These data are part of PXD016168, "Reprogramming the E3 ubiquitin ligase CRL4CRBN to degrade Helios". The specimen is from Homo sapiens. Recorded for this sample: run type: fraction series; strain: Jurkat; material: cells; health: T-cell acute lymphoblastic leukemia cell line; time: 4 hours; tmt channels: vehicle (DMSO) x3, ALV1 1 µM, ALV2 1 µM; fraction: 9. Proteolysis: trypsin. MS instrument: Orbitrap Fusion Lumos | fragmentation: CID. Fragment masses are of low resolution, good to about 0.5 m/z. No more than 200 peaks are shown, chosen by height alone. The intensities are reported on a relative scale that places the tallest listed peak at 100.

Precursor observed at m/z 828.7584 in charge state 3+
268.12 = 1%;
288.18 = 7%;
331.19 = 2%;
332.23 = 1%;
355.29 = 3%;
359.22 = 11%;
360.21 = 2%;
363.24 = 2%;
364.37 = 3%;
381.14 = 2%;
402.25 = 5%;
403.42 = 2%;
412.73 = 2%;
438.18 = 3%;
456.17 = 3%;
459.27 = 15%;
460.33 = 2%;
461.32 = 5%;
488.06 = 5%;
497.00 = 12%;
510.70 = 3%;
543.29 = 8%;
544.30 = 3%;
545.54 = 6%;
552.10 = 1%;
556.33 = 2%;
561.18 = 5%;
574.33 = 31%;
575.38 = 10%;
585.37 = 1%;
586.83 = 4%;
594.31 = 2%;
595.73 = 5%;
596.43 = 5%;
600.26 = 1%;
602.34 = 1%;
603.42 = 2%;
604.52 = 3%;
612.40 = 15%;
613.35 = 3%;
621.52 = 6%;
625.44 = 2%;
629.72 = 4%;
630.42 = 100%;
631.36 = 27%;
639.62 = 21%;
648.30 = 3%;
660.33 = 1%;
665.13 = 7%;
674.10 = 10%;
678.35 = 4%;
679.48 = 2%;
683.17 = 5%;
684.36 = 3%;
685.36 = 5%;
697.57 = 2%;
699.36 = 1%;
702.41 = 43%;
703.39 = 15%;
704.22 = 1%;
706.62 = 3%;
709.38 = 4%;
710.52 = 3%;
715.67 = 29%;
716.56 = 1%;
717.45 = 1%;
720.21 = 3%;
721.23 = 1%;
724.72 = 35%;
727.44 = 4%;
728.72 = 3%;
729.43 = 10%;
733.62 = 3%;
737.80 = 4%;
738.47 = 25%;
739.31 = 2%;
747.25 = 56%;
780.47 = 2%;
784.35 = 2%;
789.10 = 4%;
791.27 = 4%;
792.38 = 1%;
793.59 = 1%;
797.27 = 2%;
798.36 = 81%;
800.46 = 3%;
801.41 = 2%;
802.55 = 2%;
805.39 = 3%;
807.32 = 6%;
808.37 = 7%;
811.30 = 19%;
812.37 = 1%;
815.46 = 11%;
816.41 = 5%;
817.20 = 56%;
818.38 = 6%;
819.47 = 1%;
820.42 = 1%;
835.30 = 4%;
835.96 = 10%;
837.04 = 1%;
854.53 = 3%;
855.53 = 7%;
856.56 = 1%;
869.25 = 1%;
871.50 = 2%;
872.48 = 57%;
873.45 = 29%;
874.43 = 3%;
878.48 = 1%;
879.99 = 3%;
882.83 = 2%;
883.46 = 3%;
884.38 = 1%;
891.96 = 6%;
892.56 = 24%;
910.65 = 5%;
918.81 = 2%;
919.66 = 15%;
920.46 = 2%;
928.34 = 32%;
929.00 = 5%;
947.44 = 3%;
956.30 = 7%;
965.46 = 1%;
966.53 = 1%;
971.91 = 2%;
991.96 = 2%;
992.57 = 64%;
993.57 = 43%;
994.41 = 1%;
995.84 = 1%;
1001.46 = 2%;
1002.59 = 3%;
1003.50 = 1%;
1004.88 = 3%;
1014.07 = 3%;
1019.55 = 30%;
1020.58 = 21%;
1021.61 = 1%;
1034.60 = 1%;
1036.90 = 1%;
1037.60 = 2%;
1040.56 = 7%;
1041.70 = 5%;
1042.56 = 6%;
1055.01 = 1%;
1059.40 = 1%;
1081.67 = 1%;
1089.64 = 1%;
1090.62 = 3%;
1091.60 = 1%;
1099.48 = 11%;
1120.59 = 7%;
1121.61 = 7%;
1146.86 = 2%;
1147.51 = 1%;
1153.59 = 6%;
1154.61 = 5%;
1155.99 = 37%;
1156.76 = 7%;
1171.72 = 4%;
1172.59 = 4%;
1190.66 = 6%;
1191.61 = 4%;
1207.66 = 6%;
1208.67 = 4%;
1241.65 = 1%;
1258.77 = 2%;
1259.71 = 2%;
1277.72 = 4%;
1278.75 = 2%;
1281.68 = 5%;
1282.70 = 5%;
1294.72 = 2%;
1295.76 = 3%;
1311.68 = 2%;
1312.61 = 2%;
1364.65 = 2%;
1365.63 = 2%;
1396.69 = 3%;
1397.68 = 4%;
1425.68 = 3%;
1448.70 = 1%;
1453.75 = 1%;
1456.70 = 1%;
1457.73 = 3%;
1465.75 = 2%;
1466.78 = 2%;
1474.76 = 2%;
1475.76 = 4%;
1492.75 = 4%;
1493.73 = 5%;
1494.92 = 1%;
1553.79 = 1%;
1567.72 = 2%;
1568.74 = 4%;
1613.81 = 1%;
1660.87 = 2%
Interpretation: (+229.16)-EPSSPPPAPTSSTFGLQDGNLR (prob. 0.99)
Modifications: a TMT 6/10/11-plex tag on the N-terminus
Monoisotopic mass: 2483.2495 Da
Intensity explained: 53%
Bonds covered: 17 of 21
Protein match: MICOS complex subunit MIC25 (CHCHD6, Q9BRQ6)
Residues: 40-61
Protein's organism: Homo sapiens
Neutral mass: 2483.253 Da
Order taken from the database: P2-S3, P6-A8, P9-T10
Assigned peaks:
402.25	y3+
459.27	y4+
574.33	y5+
702.41	y6+
815.46	y7+
872.48	y8+
1019.55	y9+
1120.59	y10+
1207.66	y11+
604.52	y11++
1492.75	y14+
747.25	y14++
928.34	y18++
359.22	b1+
543.29	b3+
727.44	b5+
992.57	b8+
497.00	b8++
1190.66	b10+
1277.72	b11+
639.62	b11++
891.96	b16++
1099.48	b20++
1155.99	b21++
685.36	y6-NH3+
612.40	b4-H2O+
709.38	b5-H2O+
1259.71	b11-H2O+
674.10	b12-H2O++
724.72	b13-H2O++
630.42	b4+ or b11-H2O++
360.21	b1+ M+1
403.42	y3+ M+1
460.33	y4+ M+1
544.30	b3+ M+1
575.38	y5+ M+1
613.35	b4-H2O+ M+1
703.39	y6+ M+1
816.41	y7+ M+1
873.45	y8+ M+1
993.57	b8+ M+1
1020.58	y9+ M+1
1191.61	b10+ M+1
1208.67	y11+ M+1
1278.75	b11+ M+1